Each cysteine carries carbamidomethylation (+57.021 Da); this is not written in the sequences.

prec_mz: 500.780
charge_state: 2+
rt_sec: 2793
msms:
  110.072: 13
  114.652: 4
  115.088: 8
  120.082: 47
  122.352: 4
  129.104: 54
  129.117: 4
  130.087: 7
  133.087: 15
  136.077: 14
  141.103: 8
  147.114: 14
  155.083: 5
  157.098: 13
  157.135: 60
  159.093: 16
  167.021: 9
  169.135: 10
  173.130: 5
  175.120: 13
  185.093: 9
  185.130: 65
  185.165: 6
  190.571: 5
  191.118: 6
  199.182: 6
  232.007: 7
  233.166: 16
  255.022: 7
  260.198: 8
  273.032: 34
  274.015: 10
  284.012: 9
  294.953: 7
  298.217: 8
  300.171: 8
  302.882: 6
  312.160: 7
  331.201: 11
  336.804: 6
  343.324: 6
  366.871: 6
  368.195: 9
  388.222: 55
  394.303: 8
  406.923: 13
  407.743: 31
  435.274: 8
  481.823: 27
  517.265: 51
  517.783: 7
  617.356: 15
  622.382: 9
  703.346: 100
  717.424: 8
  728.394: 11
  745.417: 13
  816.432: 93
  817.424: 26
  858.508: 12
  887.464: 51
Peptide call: LALWEGPSK, probability 0.99
Molecular formula: C47H73N11O13; Monoisotopic mass: 999.5389 Da; Species: Homo sapiens; Observed mass: 999.545 Da; Residues the ladder does not order: P7-S8
Fragment assignments: 129.104: y_1-H2O; 130.087: y_1-NH3; 147.114: y_1; 155.083: internal GP; 157.098: internal PS-CO; 157.135: a_2; 159.093: imm. W; 185.093: internal PS; 185.130: b_2; 298.217: b_3; 300.171: internal LW; 331.201: y_3; 388.222: y_4; 517.265: y_5; 703.346: y_6; 816.432: y_7; 887.464: y_8

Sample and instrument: The sample was taken from Homo sapiens. The sample was digested using trypsin. The spectra were recorded with HCD fragmentation.